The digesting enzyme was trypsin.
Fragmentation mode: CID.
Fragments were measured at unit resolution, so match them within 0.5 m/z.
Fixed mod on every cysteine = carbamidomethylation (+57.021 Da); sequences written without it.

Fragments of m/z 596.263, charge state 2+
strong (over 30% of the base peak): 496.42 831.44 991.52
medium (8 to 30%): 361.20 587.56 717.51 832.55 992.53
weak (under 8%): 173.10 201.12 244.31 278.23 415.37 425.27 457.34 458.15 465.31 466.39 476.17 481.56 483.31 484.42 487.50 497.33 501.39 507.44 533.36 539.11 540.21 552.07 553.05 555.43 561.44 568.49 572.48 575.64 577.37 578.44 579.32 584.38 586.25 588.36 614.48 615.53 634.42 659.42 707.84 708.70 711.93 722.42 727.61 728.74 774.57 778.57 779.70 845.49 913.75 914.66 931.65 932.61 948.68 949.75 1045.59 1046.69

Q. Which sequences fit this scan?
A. SICGDSFFMK 99%

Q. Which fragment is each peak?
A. 201.12 -> b2 | 278.23 -> y2 | 361.20 -> b3 | 425.27 -> y3 | 496.42 -> y8²⁺ | 587.56 -> precursor-H2O²⁺ | 659.42 -> y5 | 774.57 -> y6 | 831.44 -> y7 | 832.55 -> y7 iso1 | 991.52 -> y8 | 992.53 -> y8 iso1 | 1045.59 -> b9 | 1046.69 -> b9 iso1

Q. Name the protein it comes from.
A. Phosphoserine phosphatase RsbX (rsbX, P17906), residues 23 to 32.

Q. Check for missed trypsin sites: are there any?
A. Count: 0.

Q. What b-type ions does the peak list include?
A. b2, b3 and b9.

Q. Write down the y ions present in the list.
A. y2, y3, y5, y6, y7 and y8.